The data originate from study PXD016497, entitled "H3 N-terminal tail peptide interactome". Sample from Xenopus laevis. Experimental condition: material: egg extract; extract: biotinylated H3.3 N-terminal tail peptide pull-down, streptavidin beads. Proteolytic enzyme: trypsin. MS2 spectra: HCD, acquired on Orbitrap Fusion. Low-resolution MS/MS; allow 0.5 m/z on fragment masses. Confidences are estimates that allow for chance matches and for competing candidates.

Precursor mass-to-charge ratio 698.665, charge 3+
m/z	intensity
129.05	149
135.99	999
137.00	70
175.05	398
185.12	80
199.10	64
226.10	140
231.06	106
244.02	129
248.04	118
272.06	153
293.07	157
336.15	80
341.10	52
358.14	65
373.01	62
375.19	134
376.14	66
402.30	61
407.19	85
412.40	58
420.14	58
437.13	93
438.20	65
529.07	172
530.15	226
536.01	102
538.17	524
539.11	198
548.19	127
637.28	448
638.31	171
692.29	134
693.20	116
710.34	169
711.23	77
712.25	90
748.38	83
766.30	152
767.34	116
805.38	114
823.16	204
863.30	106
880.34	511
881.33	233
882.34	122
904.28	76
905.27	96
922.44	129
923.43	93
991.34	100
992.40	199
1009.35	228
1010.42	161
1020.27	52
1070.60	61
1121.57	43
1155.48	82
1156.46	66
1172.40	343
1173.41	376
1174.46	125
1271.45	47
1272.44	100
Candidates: {"QFVGDYLVYENEVTFDR": "99%"}
Formula: C96H136N22O31
Explained intensity: 65%
Backbone bonds with an ion: 11 of 16
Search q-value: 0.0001
Measured neutral mass: 2092.973 Da
Stretches of unproven order: Q1-V3, G4-Y6, F15-D16
Fragment assignments:
- 175.05: y(1)
- 437.13: y(3)
- 538.17: y(4)
- 637.28: y(5)
- 766.30: y(6)
- 880.34: y(7)
- 1009.35: y(8)
- 1172.40: y(9)
- 1271.45: y(10)
- 375.19: b(3)
- 710.34: b(6)
- 922.44: b(8)
- 272.06: y(2)-H2O
- 420.14: y(3)-NH3
- 748.38: y(6)-H2O
- 863.30: y(7)-NH3
- 991.34: y(8)-H2O
- 992.40: y(8)-NH3
- 1155.48: y(9)-NH3
- 358.14: b(3)-NH3
- 530.15: b(5)-NH3
- 805.38: b(7)-H2O
- 248.04: a(2)
- 135.99: immonium Y
- 539.11: y(4) isotope
- 638.31: y(5) isotope
- 711.23: b(6) isotope
- 881.33: y(7) isotope
- 923.43: b(8) isotope
- 1010.42: y(8) isotope
- 1156.46: y(9)-NH3 isotope